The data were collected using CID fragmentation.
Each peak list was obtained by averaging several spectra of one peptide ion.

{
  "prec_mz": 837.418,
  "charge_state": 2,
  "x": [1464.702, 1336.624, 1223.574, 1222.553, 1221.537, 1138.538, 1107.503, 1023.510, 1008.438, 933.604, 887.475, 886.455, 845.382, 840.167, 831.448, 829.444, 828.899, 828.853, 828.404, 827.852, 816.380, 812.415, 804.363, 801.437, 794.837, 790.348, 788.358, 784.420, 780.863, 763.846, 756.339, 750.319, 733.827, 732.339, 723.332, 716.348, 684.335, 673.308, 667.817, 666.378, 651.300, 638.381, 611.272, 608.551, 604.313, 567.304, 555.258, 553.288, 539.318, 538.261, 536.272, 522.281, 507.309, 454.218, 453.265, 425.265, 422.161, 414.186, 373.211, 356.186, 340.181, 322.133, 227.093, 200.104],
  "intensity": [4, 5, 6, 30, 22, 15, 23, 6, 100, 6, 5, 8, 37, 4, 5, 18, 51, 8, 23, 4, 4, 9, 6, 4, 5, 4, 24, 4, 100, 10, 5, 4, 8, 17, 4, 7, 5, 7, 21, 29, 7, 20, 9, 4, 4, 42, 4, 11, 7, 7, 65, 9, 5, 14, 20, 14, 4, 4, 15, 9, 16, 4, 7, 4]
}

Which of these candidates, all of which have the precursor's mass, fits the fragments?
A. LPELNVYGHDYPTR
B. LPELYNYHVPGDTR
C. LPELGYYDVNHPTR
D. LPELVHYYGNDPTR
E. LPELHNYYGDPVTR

It's A: LPELNVYGHDYPTR. Matched b and y fragment ions: 20 for A, 7 for B, 9 for C, 9 for D and 7 for E.

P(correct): 99%
Identified fragments: y8 = 1008.438, y13++ = 780.863, y4 = 536.272, parent-NH3++ = 828.899, b5 = 567.304, y7 = 845.382, y10 iso1 = 1222.553, b6 = 666.378, y6 = 788.358, parent-H2O++ = 828.404, y9 = 1107.503, y10 = 1221.537, y11++ = 667.817, b4 = 453.265, a6 = 638.381, b7 = 829.444, y12++ = 732.339, b3 = 340.181, b10 = 1138.538, y3 = 373.211, internal-PELN = 454.218, a4 = 425.265, internal-PELNV = 553.288, b7-NH3 = 812.415, y3-NH3 = 356.186, y10++ = 611.272, b8 = 886.455, a5 = 539.318, y5 = 651.300, internal-PELNVY = 716.348, y10 iso2 = 1223.574, b9 = 1023.510, a7 = 801.437, y7-H2O++ = 414.186, y12-H2O++ = 723.332